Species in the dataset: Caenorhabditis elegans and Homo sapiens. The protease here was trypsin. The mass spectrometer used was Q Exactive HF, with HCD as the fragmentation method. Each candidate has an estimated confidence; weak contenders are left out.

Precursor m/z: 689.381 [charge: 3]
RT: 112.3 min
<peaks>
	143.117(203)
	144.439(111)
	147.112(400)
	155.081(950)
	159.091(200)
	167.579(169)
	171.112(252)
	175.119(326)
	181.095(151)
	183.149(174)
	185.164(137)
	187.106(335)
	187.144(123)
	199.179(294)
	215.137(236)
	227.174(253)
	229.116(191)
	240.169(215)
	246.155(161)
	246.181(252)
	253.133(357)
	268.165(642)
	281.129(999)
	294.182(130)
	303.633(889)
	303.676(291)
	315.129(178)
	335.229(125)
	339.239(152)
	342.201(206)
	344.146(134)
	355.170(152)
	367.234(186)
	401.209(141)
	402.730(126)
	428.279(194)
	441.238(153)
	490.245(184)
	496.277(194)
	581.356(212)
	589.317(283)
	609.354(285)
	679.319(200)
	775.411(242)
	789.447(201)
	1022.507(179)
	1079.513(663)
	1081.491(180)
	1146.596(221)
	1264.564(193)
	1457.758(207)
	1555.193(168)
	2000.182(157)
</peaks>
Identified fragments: 155.081 b2 | 268.165 b3 | 147.112 y1 | 609.354 b6 | 589.317 y5 | 246.181 y2 | 775.411 y6 | 1146.596 y9 | 240.169 a3 | 1457.758 y12 | 342.201 internal-IVE | 789.447 b8-H2O | 496.277 b5 | 367.234 b4 | 490.245 y4 | 339.239 a4 | 344.146 internal-VDE
Sequence: PGIVELPTLEELK[Carboxymethyl]VDEVK
How sure: more likely than not
Runners-up: none found
Precursor neutral mass: 2065.121 Da